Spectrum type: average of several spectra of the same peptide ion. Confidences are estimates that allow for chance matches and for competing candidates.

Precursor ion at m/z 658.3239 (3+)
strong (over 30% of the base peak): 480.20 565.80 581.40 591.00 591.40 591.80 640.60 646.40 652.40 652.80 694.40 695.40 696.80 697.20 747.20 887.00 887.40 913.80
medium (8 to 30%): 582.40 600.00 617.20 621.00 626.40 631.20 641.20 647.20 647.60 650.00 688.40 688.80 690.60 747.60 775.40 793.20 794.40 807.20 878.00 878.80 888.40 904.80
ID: SLSSSMAEPEFLLTDFAK - highly likely, 90%
Formula: C88H137N19O30S | Intensity explained: 49%
Matched peaks: 480.20 is y4; 581.40 is y5; 582.40 is y5 iso1; 591.00 is y10^2+; 640.60 is b12^2+; 652.40 is precursor-18^3+; 694.40 is y6; 695.40 is y6 iso1; 696.80 is b13^2+; 747.60 is b14^2+ or y13-18^2+; 775.40 is b8-18; 793.20 is b8; 887.00 is y16^2+; 913.80 is b17^2+

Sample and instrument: Species of origin: Danio rerio. The fragments were produced by CID. Low-resolution MS/MS; allow 0.5 m/z on fragment masses.